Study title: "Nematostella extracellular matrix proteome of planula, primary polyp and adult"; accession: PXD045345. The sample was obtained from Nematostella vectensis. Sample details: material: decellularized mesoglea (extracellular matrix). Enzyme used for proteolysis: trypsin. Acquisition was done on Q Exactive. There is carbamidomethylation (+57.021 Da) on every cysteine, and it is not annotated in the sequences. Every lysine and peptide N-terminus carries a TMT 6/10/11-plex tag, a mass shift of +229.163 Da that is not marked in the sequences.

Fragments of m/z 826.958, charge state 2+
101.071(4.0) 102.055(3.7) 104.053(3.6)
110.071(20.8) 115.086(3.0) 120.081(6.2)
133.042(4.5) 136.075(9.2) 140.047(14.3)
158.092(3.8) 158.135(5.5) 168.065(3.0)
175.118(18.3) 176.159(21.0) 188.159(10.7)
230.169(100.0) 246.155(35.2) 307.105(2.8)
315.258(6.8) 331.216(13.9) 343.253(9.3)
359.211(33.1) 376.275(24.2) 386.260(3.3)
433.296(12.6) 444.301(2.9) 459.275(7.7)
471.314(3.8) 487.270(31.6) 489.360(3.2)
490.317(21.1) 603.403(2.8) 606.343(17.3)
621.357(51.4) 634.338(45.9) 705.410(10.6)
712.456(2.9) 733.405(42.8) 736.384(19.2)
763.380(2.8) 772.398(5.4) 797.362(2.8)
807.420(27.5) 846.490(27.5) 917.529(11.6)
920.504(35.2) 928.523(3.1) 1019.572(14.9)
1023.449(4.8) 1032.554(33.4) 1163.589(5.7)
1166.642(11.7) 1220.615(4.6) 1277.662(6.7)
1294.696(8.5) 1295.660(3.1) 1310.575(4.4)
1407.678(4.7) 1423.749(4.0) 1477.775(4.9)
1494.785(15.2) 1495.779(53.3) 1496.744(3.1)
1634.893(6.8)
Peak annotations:
y1 +K	376.275
y2 +G	433.296
y3 +G	490.317
y4 +M	621.357
y5 +D	736.384
y6 +A	807.420
y7 +L	920.504
y8 +V	1019.572
y9 +F	1166.642
y10 +Q	1294.696
b1 +E	359.211
b2 +Q	487.270
b3 +F	634.338
b4 +V	733.405
b5 +L	846.490
b6 +A	917.529
b7 +D	1032.554
b8 +M	1163.589
b9 +G	1220.615
a1	331.216
a2	459.275
a3	606.343
a4	705.410
Imm-Q	101.071
Imm-E	102.055
Imm-M	104.053
Imm-F	120.081
cleaved tag	230.169
Suggested sequence: EQFVLADMGGK
Certainty: confident
Mods: only the fixed ones
Chemical formula: C68[13C]8H123N15[15N]2O21S
Bonds covered: 10 of 10
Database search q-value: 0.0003
Protein match: Phosphoinositide phospholipase C (NEMVEDRAFT_v1g89019, A7RPQ0)
Location: 153-163
Protein's organism: Nematostella vectensis
Observed mass: 1651.901 Da